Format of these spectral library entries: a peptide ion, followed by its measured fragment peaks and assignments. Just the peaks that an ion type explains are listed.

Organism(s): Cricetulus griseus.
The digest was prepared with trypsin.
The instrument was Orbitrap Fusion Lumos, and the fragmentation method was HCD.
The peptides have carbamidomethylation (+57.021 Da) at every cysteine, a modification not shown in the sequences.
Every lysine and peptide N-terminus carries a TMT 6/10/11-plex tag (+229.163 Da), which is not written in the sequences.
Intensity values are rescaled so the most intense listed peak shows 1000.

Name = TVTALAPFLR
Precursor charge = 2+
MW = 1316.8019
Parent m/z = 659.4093
peak_mz | I(rel) | annotation
1030.616 | 96 | b8
987.600 | 400 | y9
888.532 | 448 | y8
787.484 | 195 | y7
786.494 | 928 | b6
758.499 | 48 | a6
716.447 | 130 | y6
715.456 | 785 | b5
687.462 | 86 | a5
650.405 | 100 | prec-H2O++
603.363 | 151 | y5
602.372 | 750 | b4
586.336 | 110 | y5-NH3
584.361 | 85 | b4-H2O
574.377 | 68 | a4
532.326 | 202 | y4
531.335 | 258 | b3
515.299 | 395 | y4-NH3
430.287 | 212 | b2
418.245 | 73 | y3-NH3
402.292 | 102 | a2
358.213 | 101 | internal PFL
331.219 | 386 | b1
303.224 | 189 | a1
288.203 | 66 | y2
271.177 | 175 | y2-NH3
245.129 | 235 | internal PF
230.171 | 1000 | cleaved tag
217.134 | 172 | internal PF-CO
175.119 | 613 | y1
158.093 | 103 | y1-NH3
120.081 | 142 | Imm-F
Confidence: 99%

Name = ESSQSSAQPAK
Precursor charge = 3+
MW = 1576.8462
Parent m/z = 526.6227
peak_mz | I(rel) | annotation
906.441 | 99 | b7
835.402 | 201 | b6
817.389 | 155 | b6-H2O
748.369 | 140 | b5
730.361 | 128 | b5-H2O
661.338 | 230 | b4
655.400 | 270 | y4-NH3
544.367 | 1000 | y3
533.278 | 228 | b3
515.266 | 102 | b3-H2O
447.313 | 477 | y2
446.246 | 98 | b2
376.277 | 532 | y1
272.686 | 264 | y3++
230.170 | 639 | cleaved tag
Confidence: 99%

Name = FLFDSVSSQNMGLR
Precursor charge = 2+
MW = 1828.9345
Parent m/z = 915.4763
peak_mz | I(rel) | annotation
1453.716 | 213 | y13
1340.626 | 284 | y12
1193.558 | 287 | y11
1078.531 | 785 | y10
920.503 | 81 | b6-H2O
892.432 | 123 | y8
839.450 | 237 | b5
821.436 | 83 | b5-H2O
752.418 | 408 | b4
637.392 | 135 | b3
573.283 | 99 | y5-NH3
490.323 | 253 | b2
476.265 | 83 | y4
462.327 | 130 | a2
377.240 | 587 | b1
349.244 | 345 | a1
345.223 | 68 | y3
230.170 | 1000 | cleaved tag
175.119 | 254 | y1
158.092 | 104 | y1-NH3
120.081 | 53 | Imm-F
Confidence: 99%

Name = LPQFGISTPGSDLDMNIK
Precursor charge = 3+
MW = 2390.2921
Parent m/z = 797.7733
peak_mz | I(rel) | annotation
1318.689 | 247 | y10
1301.670 | 50 | y10-NH3
1221.636 | 101 | y9
1164.613 | 56 | y8
1077.583 | 82 | y7
1073.621 | 151 | b8
1055.611 | 122 | b8-H2O
1045.626 | 88 | a8
972.573 | 226 | b7
962.556 | 138 | y6
954.563 | 162 | b7-H2O
885.541 | 311 | b6
857.547 | 186 | a6
849.472 | 342 | y5
832.446 | 53 | y5-NH3
772.457 | 1000 | b5
755.430 | 43 | b5-NH3
734.445 | 465 | y4
715.435 | 296 | b4
687.440 | 124 | a4
659.848 | 56 | y10++
603.404 | 442 | y3
586.378 | 62 | y3-NH3
585.253 | 237 | internal PGSDLD
568.367 | 765 | b3
543.294 | 47 | internal PQFGI
540.372 | 94 | a3
489.361 | 437 | y2
470.225 | 74 | internal PGSDL
440.308 | 45 | b2
430.209 | 101 | internal PQFG
376.277 | 925 | y1
373.188 | 51 | internal PQF
357.141 | 370 | internal PGSD
343.255 | 639 | b1
315.260 | 215 | a1
242.114 | 103 | internal PGS
230.171 | 731 | cleaved tag
226.119 | 118 | internal PQ
201.124 | 47 | internal IS
155.082 | 100 | internal PG
120.081 | 284 | Imm-F
Confidence: 99%